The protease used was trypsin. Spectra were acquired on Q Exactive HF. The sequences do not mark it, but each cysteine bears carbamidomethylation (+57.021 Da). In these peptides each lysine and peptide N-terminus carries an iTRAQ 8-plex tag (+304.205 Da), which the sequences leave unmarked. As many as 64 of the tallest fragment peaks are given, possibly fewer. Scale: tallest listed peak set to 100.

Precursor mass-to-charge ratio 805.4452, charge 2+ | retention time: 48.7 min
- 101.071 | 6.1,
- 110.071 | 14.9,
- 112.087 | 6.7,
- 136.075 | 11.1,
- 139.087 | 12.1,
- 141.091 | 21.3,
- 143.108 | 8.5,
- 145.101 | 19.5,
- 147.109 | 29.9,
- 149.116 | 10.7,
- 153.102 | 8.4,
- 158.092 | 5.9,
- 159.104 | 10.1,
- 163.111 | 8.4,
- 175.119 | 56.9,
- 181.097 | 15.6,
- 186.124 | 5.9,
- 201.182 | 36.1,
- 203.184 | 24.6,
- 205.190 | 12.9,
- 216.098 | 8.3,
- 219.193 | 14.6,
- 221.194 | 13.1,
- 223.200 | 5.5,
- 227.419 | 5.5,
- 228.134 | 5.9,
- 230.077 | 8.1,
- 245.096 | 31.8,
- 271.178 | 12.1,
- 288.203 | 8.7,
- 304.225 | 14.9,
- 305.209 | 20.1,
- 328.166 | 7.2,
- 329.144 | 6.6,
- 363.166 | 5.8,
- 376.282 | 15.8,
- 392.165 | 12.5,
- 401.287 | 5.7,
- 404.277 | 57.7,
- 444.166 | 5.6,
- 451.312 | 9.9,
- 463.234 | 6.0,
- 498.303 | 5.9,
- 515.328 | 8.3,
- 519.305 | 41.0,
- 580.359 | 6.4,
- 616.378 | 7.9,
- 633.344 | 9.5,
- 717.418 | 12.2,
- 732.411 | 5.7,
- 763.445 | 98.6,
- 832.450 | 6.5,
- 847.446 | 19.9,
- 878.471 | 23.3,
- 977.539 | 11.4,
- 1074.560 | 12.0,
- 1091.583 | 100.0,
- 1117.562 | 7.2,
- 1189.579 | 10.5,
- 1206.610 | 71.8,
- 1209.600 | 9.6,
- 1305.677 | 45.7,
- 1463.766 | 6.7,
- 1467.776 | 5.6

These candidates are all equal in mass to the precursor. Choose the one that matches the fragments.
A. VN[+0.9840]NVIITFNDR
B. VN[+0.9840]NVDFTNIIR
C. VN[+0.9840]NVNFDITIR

B; VN[+0.9840]NVDFTNIIR. How many b and y ions match? 9 for A, 16 for B and 10 for C.

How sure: 99%
Peak identities: 175.119 [y1], 288.203 [y2], 401.287 [y3], 515.328 [y4], 616.378 [y5], 763.445 [y6], 878.471 [y7], 977.539 [y8], 1091.583 [y9], 1206.610 [y10], 404.277 [b1], 519.305 [b2], 633.344 [b3], 732.411 [b4], 847.446 [b5], 1209.600 [b8], 158.092 [y1-NH3], 271.178 [y2-NH3], 498.303 [y4-NH3], 1074.560 [y9-NH3], 1189.579 [y10-NH3], 1305.677 [b9-NH3], 376.282 [a1], 216.098 [internal TN], 228.134 [internal NI], 230.077 [internal N[+0.9840]N], 329.144 [internal N[+0.9840]NV], 363.166 [internal FTN], 112.087 [R-NH3 immonium]